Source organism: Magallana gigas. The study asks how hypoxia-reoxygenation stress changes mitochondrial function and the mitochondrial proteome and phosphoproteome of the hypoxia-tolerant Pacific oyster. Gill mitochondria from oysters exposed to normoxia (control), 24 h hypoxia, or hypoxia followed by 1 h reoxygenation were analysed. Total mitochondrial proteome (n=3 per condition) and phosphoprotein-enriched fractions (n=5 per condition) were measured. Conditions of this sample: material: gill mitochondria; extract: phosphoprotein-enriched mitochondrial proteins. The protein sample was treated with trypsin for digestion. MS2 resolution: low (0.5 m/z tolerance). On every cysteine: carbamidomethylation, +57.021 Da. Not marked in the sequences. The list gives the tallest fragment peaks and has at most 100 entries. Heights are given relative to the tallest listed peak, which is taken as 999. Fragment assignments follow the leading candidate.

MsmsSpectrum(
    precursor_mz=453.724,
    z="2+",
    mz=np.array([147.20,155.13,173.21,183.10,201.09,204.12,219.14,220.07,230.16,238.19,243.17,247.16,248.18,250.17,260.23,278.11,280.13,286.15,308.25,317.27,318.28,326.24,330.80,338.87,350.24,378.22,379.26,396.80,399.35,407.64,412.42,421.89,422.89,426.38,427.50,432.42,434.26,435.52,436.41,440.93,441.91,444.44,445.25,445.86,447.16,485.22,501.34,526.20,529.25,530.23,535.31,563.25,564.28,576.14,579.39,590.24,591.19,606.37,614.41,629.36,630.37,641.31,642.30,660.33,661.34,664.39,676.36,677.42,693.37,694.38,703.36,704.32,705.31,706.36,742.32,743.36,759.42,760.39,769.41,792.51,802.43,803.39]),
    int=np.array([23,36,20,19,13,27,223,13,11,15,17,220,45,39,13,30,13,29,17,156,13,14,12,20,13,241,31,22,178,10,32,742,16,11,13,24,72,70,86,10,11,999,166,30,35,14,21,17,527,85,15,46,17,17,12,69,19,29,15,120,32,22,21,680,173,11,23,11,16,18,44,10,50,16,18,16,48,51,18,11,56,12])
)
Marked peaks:
- 147.20: y1
- 204.12: y2
- 219.14: a2
- 247.16: b2
- 317.27: y3
- 378.22: b3
- 379.26: b3 iso1
- 432.42: y4
- 444.44: parent-H2O++
- 529.25: y5
- 530.23: y5 iso1
- 590.24: b5
- 591.19: b5 iso1
- 660.33: y6
- 661.34: y6 iso1
- 703.36: b6
- 704.32: b6 iso1
- 759.42: y7
- 760.39: b7
Call: M(+15.99)VMPDIGK, 99%
Modifications: oxidation on M1; Elemental formula: C38H67N9O12S2